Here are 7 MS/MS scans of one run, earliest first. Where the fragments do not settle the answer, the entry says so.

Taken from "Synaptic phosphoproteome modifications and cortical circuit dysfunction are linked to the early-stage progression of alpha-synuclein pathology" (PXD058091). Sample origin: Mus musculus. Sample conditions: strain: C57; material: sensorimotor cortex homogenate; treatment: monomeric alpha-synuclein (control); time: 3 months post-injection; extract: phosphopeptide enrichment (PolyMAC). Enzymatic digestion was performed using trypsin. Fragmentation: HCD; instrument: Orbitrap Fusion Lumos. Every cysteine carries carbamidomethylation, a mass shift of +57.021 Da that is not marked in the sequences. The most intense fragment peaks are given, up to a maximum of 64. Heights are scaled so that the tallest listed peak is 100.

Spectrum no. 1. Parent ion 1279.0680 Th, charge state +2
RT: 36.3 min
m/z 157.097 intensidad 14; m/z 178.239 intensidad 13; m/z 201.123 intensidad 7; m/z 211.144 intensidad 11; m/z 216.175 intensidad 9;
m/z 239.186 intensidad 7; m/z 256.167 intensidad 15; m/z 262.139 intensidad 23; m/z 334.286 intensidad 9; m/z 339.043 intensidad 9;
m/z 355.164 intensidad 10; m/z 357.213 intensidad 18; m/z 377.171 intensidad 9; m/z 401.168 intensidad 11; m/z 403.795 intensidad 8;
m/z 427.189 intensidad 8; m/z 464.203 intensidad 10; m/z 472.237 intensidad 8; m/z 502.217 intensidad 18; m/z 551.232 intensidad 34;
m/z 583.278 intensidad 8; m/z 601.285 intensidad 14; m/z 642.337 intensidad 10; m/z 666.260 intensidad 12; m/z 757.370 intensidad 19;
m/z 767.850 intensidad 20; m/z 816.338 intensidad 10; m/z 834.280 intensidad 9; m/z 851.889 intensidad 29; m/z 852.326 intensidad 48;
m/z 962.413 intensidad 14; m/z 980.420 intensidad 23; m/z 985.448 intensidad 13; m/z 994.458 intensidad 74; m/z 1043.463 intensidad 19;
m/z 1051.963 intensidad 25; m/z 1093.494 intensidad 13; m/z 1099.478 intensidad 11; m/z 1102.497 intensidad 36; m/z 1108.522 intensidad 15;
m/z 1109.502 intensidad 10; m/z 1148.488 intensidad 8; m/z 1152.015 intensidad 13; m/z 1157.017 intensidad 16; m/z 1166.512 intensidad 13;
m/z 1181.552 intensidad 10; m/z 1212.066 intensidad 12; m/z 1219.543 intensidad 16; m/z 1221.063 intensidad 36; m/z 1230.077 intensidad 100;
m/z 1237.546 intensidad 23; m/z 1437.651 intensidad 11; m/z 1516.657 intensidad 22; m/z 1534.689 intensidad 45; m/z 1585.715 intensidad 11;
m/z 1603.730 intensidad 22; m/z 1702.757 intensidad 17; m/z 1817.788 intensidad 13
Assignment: GVVTNGLDVS[Phospho]PAEEKKGEDSSDDK at M+1
Chance of being right: 0.95
Lower-ranked matches: GVVT[Phospho]N[Deamidated]GLDVSPAEEKKGEDSSDDK (0.05)
Fragment matches (best match): 262.139 -> y2 | 377.171 -> y3 | 464.203 -> y4 | 551.232 -> y5 | 666.260 -> y6 | 852.326 -> y8 | 980.420 -> y9 | 1108.522 -> y10 | 1237.546 -> y11 | 1437.651 -> y13 | 1534.689 -> y14 | 767.850 -> y14^2 | 1043.463 -> y19^2 | 157.097 -> b2 | 256.167 -> b3 | 357.213 -> b4 | 962.413 -> y9-18 | 1219.543 -> y11-18 | 1516.657 -> y14-18 | 1603.730 -> y15-98 | 1702.757 -> y16-98 | 851.889 -> y16-98^2 | 1817.788 -> y17-98 | 1102.497 -> b11-17 | 994.458 -> b19-18^2 | 201.123 -> VT internal

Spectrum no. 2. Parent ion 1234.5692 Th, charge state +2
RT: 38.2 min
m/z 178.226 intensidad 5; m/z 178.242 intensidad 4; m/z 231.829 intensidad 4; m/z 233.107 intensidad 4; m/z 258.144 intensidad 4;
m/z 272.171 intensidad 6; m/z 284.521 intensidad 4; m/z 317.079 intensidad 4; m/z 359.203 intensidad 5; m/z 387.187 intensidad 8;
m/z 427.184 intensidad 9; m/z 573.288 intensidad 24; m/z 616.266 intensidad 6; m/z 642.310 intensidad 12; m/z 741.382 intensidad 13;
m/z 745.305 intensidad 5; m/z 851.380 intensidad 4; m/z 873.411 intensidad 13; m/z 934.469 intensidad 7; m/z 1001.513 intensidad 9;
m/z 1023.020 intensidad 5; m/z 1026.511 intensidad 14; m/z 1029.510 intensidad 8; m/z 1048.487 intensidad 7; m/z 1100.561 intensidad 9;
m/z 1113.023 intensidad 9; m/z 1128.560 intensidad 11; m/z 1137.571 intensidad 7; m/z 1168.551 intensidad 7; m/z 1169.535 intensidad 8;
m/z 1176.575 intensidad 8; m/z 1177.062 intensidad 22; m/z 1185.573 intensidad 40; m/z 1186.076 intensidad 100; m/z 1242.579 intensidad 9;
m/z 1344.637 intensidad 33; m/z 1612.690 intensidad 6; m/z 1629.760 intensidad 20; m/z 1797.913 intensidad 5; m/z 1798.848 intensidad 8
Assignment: GSGREEEKGVVTNGLDVS[Phospho]PAEEK at M+1
Chance of being right: 0.85
Lower-ranked matches: GSGREEEKGVVT[Phospho]N[Deamidated]GLDVSPAEEK (0.05)
Fragment matches (best match): 573.288 -> y5 | 616.266 -> b6 | 745.305 -> b7 | 873.411 -> b8 | 1029.510 -> b10 | 1128.560 -> b11 | 258.144 -> y2-18 | 387.187 -> y3-18 | 642.310 -> y6-98 | 741.382 -> y7-98 | 1026.511 -> y10-98 | 1100.561 -> a11 | 427.184 -> PAEE internal

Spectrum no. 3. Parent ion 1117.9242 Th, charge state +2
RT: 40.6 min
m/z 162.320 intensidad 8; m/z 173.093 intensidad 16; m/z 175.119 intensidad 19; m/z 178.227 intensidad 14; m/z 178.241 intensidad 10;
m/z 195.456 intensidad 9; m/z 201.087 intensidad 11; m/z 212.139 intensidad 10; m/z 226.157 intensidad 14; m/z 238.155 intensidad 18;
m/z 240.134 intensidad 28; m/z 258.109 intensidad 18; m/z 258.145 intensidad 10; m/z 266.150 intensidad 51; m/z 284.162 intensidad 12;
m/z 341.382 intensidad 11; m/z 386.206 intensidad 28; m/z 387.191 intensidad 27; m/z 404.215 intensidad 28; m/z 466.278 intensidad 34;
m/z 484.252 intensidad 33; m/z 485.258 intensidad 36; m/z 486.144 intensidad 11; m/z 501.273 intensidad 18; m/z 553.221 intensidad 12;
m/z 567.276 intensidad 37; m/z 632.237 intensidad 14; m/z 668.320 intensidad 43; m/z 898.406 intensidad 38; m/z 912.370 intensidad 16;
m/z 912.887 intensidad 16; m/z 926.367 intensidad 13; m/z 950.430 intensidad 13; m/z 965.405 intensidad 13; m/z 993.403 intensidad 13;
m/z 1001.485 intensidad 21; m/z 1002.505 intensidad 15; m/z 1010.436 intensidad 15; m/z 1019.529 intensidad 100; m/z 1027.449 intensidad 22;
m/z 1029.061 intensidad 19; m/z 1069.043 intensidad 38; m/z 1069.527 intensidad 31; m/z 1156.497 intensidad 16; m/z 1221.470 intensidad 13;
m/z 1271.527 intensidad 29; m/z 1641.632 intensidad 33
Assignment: LTS[Phospho]IGS[Phospho]DEDEETETYQEK at M+1
Chance of being right: 0.60
Lower-ranked matches: LT[Phospho]SIGS[Phospho]DEDEETETYQEK at M+1 (0.35)
These differ only in where the modification sits.
Fragment matches (best match): 404.215 -> y3 | 567.276 -> y4 | 668.320 -> y5 | 898.406 -> y7 | 1027.449 -> y8 | 1156.497 -> y9 | 1271.527 -> y10 | 258.145 -> y2-18 | 386.206 -> y3-18 | 387.191 -> y3-17 | 1010.436 -> y8-17 | 1641.632 -> y14-98 | 284.162 -> b3-98

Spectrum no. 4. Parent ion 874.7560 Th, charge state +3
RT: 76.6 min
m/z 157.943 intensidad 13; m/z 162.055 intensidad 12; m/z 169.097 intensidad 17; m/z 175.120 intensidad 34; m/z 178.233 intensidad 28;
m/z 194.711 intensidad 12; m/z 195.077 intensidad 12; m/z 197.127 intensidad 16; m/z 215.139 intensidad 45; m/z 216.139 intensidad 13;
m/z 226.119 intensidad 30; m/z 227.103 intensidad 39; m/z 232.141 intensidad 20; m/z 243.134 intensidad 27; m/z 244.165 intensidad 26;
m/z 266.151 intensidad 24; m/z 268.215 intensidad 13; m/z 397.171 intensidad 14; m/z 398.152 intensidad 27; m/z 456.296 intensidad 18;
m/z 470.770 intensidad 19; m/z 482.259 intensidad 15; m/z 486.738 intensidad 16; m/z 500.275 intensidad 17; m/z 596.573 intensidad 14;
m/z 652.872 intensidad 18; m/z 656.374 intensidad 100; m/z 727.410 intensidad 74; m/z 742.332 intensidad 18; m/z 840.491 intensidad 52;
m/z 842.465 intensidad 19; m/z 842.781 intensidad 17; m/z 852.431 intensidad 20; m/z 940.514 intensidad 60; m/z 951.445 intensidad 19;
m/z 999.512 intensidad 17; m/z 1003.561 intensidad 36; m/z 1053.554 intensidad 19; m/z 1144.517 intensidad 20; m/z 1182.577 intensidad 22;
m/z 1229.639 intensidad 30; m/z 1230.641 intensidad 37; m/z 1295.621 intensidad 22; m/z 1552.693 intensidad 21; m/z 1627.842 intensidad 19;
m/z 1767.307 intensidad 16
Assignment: LEN[Deamidated]GLIKEPCGT[Phospho]PEYLAPEVVGR
Chance of being right: 0.90
Fragment matches: 175.120 -> y1 | 232.141 -> y2 | 656.374 -> y6 | 727.410 -> y7 | 840.491 -> y8 | 1003.561 -> y9 | 1229.639 -> y11 | 243.134 -> b2 | 397.171 -> b4-18 | 398.152 -> b4-17 | 1295.621 -> b12-98 | 215.139 -> a2 | 169.097 -> AP internal | 227.103 -> EP internal | 482.259 -> PEVVG internal | 1230.641 -> y11 isotope

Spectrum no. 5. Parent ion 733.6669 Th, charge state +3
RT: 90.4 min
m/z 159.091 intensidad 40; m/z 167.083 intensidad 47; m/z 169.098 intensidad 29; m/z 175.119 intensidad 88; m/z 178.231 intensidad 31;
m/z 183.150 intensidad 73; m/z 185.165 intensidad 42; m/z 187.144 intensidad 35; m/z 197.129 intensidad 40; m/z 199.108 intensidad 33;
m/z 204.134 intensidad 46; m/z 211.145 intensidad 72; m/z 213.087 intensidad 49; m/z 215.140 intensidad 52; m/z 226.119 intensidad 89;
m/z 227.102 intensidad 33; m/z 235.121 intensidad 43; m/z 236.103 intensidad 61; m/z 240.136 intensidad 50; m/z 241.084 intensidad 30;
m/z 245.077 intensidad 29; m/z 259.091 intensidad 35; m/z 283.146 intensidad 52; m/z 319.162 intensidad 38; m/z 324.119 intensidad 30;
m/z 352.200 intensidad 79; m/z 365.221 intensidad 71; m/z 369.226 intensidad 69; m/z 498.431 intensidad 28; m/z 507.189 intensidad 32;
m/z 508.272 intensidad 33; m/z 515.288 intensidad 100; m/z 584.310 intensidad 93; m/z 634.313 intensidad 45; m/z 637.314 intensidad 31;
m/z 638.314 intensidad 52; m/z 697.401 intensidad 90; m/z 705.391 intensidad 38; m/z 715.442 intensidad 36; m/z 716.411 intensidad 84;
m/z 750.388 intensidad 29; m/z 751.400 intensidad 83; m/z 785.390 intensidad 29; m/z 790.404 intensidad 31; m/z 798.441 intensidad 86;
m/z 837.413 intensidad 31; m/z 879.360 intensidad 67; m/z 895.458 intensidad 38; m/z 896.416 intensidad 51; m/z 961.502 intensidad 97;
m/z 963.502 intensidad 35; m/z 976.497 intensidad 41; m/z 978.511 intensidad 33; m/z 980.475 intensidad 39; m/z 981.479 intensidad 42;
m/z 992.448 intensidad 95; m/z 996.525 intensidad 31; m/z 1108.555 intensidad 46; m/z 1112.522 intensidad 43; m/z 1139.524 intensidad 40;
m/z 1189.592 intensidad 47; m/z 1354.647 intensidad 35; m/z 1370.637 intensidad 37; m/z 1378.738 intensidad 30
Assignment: DKPMYDEIFYTLS[Phospho]PVDGK at M+1
Chance of being right: 0.95
Fragment matches: 204.134 -> y2 | 319.162 -> y3 | 515.288 -> y5 | 896.416 -> y8 | 879.360 -> b7 | 992.448 -> b8 | 1139.524 -> b9 | 584.310 -> y6-98 | 697.401 -> y7-98 | 798.441 -> y8-98 | 961.502 -> y9-98 | 1108.555 -> y10-98 | 226.119 -> b2-18 | 227.102 -> b2-17

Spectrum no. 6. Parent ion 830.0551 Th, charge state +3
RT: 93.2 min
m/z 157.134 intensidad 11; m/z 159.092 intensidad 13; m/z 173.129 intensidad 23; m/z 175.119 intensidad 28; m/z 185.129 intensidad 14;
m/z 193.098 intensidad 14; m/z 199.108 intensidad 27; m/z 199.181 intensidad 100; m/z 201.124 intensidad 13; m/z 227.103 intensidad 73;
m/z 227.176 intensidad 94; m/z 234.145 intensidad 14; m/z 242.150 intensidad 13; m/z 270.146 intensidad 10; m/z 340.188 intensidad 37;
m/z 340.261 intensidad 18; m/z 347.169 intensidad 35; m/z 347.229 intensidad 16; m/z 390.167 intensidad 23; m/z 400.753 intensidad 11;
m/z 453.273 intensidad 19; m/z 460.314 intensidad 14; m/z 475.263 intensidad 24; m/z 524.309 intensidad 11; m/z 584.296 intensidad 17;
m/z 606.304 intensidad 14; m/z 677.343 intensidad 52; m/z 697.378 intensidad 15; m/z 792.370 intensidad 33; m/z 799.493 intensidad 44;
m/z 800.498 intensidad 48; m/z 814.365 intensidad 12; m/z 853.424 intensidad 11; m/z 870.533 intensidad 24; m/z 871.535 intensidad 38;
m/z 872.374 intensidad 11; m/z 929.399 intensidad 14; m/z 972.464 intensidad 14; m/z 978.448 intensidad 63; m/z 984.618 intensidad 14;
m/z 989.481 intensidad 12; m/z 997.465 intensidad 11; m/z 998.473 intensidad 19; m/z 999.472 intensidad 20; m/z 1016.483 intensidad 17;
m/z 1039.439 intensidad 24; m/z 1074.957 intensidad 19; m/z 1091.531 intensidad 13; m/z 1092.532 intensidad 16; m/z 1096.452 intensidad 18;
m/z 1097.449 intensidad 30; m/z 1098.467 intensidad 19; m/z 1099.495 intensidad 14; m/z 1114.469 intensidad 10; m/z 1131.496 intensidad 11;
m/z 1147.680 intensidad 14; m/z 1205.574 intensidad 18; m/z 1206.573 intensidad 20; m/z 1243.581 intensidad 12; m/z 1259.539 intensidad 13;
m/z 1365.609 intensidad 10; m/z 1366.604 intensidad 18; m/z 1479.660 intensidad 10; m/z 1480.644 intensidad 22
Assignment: LLLAGYDDFN[Deamidated]CNIWDAMKGDR
Chance of being right: 0.75
Lower-ranked matches: LLLAGYDDFNCN[Deamidated]IWDAMKGDR (0.20)
These differ only in where the modification sits.
Fragment matches (best match): 175.119 -> y1 | 347.169 -> y3 | 475.263 -> y4 | 606.304 -> y5 | 677.343 -> y6 | 792.370 -> y7 | 978.448 -> y8 | 1091.531 -> y9 | 1205.574 -> y10 | 1365.609 -> y11 | 1480.644 -> y12 | 814.365 -> y13^2 | 1039.439 -> y17^2 | 1074.957 -> y18^2 | 1131.496 -> y19^2 | 227.176 -> b2 | 340.261 -> b3 | 199.181 -> a2 | 157.134 -> LA-28 internal | 185.129 -> LA internal | 242.150 -> LAG internal | 159.092 -> imm. W | 1092.532 -> y9 isotope | 1206.573 -> y10 isotope

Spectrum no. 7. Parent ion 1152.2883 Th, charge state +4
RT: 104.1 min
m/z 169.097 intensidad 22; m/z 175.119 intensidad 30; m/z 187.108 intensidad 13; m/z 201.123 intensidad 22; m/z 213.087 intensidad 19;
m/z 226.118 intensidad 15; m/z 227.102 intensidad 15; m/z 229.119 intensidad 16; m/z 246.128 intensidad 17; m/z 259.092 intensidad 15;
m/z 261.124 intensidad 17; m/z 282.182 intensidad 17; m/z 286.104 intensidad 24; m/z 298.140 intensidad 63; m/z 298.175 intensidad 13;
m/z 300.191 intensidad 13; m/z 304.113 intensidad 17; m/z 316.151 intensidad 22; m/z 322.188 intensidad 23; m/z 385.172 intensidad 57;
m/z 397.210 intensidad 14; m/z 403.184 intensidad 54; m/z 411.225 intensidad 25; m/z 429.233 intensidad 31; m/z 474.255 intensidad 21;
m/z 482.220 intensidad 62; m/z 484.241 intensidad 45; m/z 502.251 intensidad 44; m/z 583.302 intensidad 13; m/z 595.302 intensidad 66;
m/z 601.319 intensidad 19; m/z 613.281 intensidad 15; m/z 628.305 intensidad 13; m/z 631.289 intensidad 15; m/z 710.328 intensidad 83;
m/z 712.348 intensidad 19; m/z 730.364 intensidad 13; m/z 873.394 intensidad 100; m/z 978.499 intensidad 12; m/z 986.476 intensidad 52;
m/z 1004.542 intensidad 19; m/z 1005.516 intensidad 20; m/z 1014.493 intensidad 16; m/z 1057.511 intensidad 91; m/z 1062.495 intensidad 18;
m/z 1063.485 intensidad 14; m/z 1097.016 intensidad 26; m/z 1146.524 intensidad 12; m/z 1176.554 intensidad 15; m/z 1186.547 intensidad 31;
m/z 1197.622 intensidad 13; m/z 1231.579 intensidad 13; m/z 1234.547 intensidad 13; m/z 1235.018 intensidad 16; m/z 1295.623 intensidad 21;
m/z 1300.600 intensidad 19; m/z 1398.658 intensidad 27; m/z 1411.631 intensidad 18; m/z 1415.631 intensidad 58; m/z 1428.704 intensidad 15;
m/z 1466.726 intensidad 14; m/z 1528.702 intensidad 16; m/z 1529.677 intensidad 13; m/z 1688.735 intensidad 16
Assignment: VSDTVVEPYN[Deamidated]AVLSIHQLIENTDACFCIDNEALYDICFR at M+1
Chance of being right: 0.70
Lower-ranked matches: VSDTVVEPYNAVLSIHQLIEN[Deamidated]TDACFCIDNEALYDICFR at M+1 (0.10); something unlisted (0.20)
Fragment matches (best match): 175.119 -> y1 | 322.188 -> y2 | 482.220 -> y3 | 595.302 -> y4 | 710.328 -> y5 | 873.394 -> y6 | 986.476 -> y7 | 1057.511 -> y8 | 1186.547 -> y9 | 1300.600 -> y10 | 1415.631 -> y11 | 1528.702 -> y12 | 1688.735 -> y13 | 187.108 -> b2 | 403.184 -> b4 | 502.251 -> b5 | 601.319 -> b6 | 730.364 -> b7 | 1176.554 -> b11 | 169.097 -> b2-18 | 385.172 -> b4-18 | 484.241 -> b5-18 | 583.302 -> b6-18 | 712.348 -> b7-18 | 474.255 -> a5 | 201.123 -> TV internal | 227.102 -> EP internal | 229.119 -> VE internal | 261.124 -> PY internal | 282.182 -> TVV-18 internal | 286.104 -> SDT-18 internal | 298.140 -> DTV-18 internal | 300.191 -> TVV internal | 304.113 -> SDT internal | 316.151 -> DTV internal | 429.233 -> TVVE internal